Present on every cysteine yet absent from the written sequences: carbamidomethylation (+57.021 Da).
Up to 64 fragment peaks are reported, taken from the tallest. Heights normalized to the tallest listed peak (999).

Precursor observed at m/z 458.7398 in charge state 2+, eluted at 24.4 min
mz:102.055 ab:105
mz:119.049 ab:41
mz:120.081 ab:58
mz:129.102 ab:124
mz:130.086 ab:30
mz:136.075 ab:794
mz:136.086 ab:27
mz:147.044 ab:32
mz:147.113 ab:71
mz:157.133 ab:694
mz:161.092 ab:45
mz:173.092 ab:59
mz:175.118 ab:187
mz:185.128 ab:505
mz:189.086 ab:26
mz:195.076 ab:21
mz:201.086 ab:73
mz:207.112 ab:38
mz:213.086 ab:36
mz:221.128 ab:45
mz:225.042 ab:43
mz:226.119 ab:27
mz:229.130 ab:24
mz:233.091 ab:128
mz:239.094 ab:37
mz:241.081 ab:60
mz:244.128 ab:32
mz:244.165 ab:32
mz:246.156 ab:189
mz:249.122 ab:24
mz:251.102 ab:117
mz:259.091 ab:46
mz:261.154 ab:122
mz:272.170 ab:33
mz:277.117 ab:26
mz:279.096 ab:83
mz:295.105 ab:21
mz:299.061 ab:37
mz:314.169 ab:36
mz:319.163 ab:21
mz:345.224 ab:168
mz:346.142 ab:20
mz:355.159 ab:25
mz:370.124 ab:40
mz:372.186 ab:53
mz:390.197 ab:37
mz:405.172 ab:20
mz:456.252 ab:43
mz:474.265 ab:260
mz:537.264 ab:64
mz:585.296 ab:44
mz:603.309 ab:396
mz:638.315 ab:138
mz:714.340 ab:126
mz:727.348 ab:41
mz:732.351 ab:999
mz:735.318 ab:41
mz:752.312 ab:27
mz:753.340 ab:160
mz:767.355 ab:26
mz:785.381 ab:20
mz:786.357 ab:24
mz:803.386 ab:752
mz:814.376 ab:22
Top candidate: LAEEEVAR
Confidence: 99%
Precursor error: -1.2 ppm
Intensity explained: 62%
Residues whose order the peaks leave open: none
Labelled peaks: 732.351 y6, 803.386 y7, 157.133 a2, 185.128 b2, 603.309 y5, 474.265 y4, 246.156 y2, 175.118 y1, 345.224 y3, 714.340 y6-H2O, 102.055 imm. E, 201.086 internal AE, 241.081 internal EE-H2O, 173.092 internal AE-CO, 259.091 internal EE, 585.296 y5-H2O, 456.252 y4-H2O, 314.169 b3, 229.130 y2-NH3, 786.357 y7-NH3, 785.381 y7-H2O

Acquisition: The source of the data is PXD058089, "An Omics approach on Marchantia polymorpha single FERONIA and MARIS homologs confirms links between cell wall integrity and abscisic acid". The analysed material came from Marchantia polymorpha. The study compares Marchantia polymorpha knock-down mutants of the FERONIA homolog (Mpfer-1) and the MARIS homolog (Mpmri-1) with wild-type Tak-1 and Tak-2 by transcriptomics and proteomics. It asks how these cell wall integrity components regulate defense and abscisic acid responses. Conditions of this sample: run type: fraction series; material: thallus with rhizoids; pooled conditions: Tak-1, Tak-2, Mpfer-1, Mpmri-1; extract: strong cation exchange fractionation; fraction: SCX fraction 5. Digest: trypsin. Spectra were recorded on Q Exactive Plus using HCD fragmentation.